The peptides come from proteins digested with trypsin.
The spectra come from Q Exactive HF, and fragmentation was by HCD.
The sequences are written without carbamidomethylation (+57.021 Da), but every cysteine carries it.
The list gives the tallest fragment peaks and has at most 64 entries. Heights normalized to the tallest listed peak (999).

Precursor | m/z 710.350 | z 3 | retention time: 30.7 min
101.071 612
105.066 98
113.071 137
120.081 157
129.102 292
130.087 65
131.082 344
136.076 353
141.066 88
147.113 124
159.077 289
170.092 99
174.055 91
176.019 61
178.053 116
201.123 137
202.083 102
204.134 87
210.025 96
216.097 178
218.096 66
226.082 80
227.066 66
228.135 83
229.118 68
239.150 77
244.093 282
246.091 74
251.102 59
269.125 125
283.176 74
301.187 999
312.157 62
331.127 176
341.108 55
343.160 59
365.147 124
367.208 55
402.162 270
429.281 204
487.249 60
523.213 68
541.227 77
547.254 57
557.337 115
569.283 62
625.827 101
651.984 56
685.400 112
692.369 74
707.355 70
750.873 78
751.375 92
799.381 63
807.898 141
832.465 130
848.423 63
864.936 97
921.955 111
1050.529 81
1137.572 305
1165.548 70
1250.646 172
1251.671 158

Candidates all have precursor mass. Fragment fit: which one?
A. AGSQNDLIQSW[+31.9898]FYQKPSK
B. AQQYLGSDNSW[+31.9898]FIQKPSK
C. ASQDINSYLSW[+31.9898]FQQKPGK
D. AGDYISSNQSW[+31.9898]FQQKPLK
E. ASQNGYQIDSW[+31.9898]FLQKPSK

C = ASQDINSYLSW[+31.9898]FQQKPGK. The matched b and y ions number 3 for A, 1 for B, 18 for C, 2 for D and 4 for E.

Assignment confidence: very likely
Fragment matches: 147.11 y1; 204.13 y2; 301.19 y3; 429.28 y4; 557.34 y5; 685.40 y6; 832.47 y7; 1050.53 y8; 1137.57 y9; 569.28 y9++; 1250.65 y10; 625.83 y10++; 707.36 y11++; 750.87 y12++; 807.90 y13++; 921.96 y15++; 159.08 b2; 402.16 b4; 129.10 y1-H2O; 130.09 y1-NH3; 283.18 y3-H2O; 799.38 y13-NH3++; 141.07 b2-H2O; 269.13 b3-H2O; 131.08 a2; 201.12 internal LS; 202.08 internal NS; 216.10 internal SQ; 228.14 internal IN; 229.12 internal DI; 244.09 internal QD; 251.10 internal SY; 343.16 internal DIN; 365.15 internal NSY; 101.07 immonium Q; 120.08 immonium F; 136.08 immonium Y; 751.38 y12++ iso1